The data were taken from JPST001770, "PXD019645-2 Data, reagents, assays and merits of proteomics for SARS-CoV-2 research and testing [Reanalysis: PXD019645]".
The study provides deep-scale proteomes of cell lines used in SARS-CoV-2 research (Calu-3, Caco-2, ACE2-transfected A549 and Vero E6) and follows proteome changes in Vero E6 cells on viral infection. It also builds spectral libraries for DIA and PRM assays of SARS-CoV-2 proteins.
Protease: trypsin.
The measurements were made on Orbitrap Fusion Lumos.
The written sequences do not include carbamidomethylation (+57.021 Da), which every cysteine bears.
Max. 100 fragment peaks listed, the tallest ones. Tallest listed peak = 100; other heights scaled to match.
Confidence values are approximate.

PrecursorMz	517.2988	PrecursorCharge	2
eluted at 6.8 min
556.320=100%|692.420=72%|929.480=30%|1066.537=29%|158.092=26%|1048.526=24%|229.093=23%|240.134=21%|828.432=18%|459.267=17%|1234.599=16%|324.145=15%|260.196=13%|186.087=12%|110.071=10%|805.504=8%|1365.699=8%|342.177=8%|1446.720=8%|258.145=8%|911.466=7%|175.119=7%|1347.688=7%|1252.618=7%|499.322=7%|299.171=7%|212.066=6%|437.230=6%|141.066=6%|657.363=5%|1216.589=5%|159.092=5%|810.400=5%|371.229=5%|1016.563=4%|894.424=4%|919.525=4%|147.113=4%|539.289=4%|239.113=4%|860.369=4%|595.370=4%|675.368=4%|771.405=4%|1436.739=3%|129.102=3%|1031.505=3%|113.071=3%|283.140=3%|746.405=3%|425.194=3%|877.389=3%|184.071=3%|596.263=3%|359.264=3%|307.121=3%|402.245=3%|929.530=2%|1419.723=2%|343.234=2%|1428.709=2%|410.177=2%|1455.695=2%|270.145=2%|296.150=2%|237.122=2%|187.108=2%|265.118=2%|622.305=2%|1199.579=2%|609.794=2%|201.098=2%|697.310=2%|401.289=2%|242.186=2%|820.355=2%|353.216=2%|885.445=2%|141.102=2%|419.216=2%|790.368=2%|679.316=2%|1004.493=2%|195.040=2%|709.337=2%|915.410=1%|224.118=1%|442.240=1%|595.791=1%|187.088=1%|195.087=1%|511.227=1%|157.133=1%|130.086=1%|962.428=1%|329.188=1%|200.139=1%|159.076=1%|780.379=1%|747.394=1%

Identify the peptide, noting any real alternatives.
NNLPGHLLR
Estimated probability: 0.99
Other contenders: -

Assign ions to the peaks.
imm H = 110.071, y1-NH3 = 158.092, y1 = 175.119, a2 = 201.098, b2-NH3 = 212.066, b2 = 229.093, b3 = 342.177, y3 = 401.289, y5 = 595.370, y6 = 692.420, y7 = 805.504

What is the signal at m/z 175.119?
m/z 175.119 is assigned as y1, that is, the last residue (R), charge 1+.

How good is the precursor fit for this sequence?
The theoretical value, m/z 517.2987, yields a relative error of +0.2 ppm.